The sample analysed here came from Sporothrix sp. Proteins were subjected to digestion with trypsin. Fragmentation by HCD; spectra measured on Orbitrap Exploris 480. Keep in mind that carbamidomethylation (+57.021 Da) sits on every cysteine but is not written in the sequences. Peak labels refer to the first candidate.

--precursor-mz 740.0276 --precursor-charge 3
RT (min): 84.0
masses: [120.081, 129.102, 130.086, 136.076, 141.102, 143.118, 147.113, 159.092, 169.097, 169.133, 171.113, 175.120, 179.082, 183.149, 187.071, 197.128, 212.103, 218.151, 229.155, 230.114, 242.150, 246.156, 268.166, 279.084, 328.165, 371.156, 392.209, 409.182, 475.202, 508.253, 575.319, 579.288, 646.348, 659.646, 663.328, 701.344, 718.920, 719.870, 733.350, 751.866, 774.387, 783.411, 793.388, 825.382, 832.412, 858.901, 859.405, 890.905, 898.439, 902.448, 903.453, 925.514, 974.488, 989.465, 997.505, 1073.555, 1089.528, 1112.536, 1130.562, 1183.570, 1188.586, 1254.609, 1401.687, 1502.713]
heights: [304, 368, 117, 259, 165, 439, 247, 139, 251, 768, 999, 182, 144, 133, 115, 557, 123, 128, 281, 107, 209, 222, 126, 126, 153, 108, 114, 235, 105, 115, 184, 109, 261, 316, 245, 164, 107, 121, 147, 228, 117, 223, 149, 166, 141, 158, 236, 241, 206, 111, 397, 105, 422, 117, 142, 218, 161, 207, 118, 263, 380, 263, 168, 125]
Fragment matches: 171.113: b2+; 143.118: a2+; 129.102: y1-H2O+; 659.646: y18+++; 120.081: imm. F; 1254.609: y12+; 1183.570: y11+; 646.348: y6+; 147.113: y1+; 890.905: y16++; 859.405: y16-CH4SO++ 13C; 751.866: y14++; 783.411: y7+; 242.150: b3+; 1112.536: y10+; 898.439: y8+; 575.319: y5+; 1401.687: y13+; 825.382: y15++; 701.344: y13++; 858.901: y16-CH4SO++; 793.388: y15-CH4SO++; 997.505: y9+; 218.151: y2+; 268.166: internal APV; 1502.713: y14+; 130.086: y1-NH3+; 392.209: y7++; 475.202: internal PVMM(ox)
Rank 1: VAAPVMM(ox)TFAADVDHATQQAK
Posterior probability: 90%
Alternative assignments: VAAPVM(ox)MTFAADVDHATQQAK (prob. 10%)
Too few site-determining ions to place the modification firmly.
Modifications: oxidation on M7
Formula: C95H152N26O31S2
Intensity explained: 49%
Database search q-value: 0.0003
Protein match: Translocase of outer mitochondrial membrane (TOM40, A0ABP0DX82)
Position in protein: 309-329
Precursor neutral mass: 2217.061 Da